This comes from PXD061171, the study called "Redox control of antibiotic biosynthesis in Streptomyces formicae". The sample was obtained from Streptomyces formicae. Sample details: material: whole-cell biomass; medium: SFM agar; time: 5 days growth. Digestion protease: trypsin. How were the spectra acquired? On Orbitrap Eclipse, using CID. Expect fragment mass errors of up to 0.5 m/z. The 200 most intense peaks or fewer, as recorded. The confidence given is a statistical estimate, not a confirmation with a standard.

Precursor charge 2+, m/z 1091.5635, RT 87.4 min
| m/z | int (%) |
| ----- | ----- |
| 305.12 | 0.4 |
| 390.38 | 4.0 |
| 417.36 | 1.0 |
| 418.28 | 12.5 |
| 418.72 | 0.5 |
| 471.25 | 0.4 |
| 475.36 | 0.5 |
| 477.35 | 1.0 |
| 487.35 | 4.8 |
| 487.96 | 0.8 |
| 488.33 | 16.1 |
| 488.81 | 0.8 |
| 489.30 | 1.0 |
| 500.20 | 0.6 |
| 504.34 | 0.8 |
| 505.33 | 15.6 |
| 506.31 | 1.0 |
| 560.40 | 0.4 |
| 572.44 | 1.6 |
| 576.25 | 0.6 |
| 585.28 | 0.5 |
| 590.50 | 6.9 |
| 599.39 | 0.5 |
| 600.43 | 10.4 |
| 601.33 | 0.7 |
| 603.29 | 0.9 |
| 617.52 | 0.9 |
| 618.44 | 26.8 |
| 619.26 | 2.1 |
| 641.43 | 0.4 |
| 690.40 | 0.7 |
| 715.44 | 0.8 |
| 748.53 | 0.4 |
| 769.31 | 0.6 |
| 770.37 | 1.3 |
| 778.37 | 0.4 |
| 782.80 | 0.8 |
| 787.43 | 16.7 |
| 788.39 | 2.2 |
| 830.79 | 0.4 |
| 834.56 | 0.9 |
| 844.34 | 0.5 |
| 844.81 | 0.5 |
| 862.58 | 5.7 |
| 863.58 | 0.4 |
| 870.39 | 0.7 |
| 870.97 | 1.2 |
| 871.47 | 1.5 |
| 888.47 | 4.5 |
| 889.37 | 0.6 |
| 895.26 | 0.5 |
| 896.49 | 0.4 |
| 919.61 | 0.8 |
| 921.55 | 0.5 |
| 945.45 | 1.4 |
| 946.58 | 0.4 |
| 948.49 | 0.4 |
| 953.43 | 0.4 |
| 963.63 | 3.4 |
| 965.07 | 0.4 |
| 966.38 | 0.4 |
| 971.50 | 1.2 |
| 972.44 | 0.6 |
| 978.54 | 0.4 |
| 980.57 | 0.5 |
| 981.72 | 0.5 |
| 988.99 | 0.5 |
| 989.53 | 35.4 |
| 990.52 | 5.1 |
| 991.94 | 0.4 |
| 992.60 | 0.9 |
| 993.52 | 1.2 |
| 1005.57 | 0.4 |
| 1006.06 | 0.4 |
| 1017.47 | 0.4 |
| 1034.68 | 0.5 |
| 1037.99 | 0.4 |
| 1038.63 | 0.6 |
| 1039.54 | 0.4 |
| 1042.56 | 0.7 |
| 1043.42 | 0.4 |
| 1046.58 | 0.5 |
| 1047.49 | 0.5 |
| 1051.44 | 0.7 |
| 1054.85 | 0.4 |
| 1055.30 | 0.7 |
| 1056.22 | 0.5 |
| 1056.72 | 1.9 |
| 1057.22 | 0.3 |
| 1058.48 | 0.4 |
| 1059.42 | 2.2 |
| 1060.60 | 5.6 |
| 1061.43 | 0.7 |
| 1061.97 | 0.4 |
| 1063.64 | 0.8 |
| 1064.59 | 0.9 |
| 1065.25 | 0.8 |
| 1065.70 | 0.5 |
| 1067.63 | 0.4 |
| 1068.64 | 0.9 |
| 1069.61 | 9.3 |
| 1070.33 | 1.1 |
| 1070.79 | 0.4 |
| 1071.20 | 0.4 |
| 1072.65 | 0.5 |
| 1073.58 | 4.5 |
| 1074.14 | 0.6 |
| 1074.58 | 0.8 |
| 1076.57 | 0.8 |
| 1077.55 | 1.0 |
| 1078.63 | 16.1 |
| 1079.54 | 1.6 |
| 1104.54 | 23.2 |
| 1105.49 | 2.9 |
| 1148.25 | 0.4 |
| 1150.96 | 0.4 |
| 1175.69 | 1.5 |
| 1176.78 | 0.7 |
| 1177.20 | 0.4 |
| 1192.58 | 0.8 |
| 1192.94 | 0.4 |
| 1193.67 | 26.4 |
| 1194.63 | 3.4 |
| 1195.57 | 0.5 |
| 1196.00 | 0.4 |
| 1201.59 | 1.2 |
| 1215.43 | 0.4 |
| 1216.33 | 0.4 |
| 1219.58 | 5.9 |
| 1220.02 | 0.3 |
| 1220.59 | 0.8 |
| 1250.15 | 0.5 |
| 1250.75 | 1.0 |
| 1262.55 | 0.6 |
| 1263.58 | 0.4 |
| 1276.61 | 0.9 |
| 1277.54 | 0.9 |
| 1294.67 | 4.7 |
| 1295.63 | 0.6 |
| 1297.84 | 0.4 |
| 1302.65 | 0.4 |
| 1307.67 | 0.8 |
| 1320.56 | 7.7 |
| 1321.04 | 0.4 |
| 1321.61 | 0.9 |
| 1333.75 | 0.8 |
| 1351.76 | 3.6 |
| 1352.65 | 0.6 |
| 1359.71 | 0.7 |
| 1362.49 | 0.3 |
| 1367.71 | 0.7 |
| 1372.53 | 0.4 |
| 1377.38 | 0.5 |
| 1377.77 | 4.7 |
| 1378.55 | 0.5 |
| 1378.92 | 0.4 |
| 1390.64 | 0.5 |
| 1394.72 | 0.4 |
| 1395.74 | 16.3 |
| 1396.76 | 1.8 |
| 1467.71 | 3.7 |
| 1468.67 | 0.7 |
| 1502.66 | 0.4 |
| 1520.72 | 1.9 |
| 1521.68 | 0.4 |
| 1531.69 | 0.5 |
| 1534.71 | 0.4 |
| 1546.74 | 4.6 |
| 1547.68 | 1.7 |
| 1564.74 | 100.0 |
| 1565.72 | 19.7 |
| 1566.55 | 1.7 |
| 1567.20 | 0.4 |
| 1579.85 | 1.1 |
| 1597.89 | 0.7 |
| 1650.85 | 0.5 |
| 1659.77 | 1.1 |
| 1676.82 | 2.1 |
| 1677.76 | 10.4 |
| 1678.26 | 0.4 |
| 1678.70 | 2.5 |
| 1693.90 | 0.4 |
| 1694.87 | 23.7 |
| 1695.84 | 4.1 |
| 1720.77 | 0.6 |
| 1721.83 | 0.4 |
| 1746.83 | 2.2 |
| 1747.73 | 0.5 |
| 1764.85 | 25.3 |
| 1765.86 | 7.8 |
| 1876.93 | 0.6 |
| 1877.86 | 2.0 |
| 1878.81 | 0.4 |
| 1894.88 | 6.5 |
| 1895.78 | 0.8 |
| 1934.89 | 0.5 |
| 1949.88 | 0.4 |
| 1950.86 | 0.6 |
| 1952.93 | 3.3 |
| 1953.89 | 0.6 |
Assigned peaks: 488.33 y4; 787.43 y7; 888.47 y8; 989.53 y9; 1104.54 y10; 1219.58 y11; 1320.56 y12; 1467.71 y13; 1564.74 y14; 1677.76 y15; 1764.85 y16; 418.28 b1; 505.33 b2; 618.44 b3; 862.58 b5; 963.63 b6; 1078.63 b7; 1193.67 b8; 1294.67 b9; 1395.74 b10; 1694.87 b13; 1765.86 b14; 1894.88 b15; 1546.74 y14-H2O; 1746.83 y16-H2O; 487.35 b2-H2O; 600.43 b3-H2O; 1060.60 b7-H2O; 1377.77 b10-H2O; 1676.82 b13-H2O; 390.38 a1; 590.50 a3; 506.31 b2 13C; 601.33 b3-H2O 13C; 619.26 b3 13C; 788.39 y7 13C; 863.58 b5 13C; 889.37 y8 13C; 990.52 y9 13C; 1061.43 b7-H2O 13C; 1079.54 b7 13C; 1105.49 y10 13C; 1194.63 b8 13C; 1295.63 b9 13C; 1396.76 b10 13C; 1468.67 y13 13C; 1547.68 y14-H2O 13C; 1565.72 y14 13C; 1695.84 b13 13C; 1747.73 y16-H2O 13C; 1895.78 b15 13C
Suggested sequence: (+304.21)-LSLPFTDDTTPSDAELR [confident]
Molecular formula: C89[13C]7H153N21[15N]2O34
Explained intensity: 81%
Cleavages seen: 13 of 16
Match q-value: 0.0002